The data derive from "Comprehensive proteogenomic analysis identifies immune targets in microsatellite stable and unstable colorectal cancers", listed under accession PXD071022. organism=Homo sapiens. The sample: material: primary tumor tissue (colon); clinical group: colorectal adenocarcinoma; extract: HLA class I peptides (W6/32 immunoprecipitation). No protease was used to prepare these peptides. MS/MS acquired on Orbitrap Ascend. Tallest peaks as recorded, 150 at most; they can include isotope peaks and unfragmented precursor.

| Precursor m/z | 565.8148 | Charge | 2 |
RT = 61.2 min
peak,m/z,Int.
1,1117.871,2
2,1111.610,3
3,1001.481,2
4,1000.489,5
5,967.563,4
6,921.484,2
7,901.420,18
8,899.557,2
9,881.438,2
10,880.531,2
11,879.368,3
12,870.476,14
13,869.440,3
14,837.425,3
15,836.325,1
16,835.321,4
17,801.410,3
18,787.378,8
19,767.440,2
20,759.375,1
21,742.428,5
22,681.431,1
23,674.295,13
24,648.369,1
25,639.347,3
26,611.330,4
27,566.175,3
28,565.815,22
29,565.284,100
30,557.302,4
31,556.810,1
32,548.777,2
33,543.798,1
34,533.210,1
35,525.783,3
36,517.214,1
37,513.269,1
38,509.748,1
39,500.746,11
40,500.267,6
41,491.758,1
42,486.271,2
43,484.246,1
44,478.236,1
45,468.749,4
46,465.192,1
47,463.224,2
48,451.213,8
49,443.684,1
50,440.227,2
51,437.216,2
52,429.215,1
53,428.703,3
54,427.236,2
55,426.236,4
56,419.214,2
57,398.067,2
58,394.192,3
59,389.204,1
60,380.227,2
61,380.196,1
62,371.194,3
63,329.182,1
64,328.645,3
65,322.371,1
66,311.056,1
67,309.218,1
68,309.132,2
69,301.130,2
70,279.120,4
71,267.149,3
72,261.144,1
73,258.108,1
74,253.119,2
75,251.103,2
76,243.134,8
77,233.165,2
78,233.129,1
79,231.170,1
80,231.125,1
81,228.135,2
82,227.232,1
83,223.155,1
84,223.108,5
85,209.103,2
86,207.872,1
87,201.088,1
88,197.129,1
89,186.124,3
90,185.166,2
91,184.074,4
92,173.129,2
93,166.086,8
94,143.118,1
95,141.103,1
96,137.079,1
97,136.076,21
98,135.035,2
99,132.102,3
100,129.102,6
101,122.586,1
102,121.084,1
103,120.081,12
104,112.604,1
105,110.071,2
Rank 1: YSLKHIQEL
Estimated probability: 0.99
Other candidates: none close
Molecular formula: C52H83N13O15
Calculated mass: 1129.6132 Da
Share of listed intensity explained: 26%
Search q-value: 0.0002
Protein's organism: Homo sapiens
Precursor neutral mass: 1129.615 Da
Matched peaks: 110.071: immonium H; 132.102: y1; 136.076: immonium Y; 137.079: immonium Y isotope; 223.108: a2; 243.134: y2-H2O; 251.103: b2; 261.144: y2; 371.194: y3-H2O; 389.204: y3; 491.758: b8-NH3++; 500.267: b8++; 556.810: parent-H2O++; 557.302: parent-NH3++; 565.815: parent++; 611.330: b5-H2O; 639.347: y5; 742.428: b6; 767.440: y6; 870.476: b7; 880.531: y7; 967.563: y8
Probably co-isolated: RPADSM[Oxidation]LNVL (2+, m/z 566.30): 231.170: y2; 440.227: b4; 674.295: b6; 787.378: b7; 901.420: b8; 1000.489: b9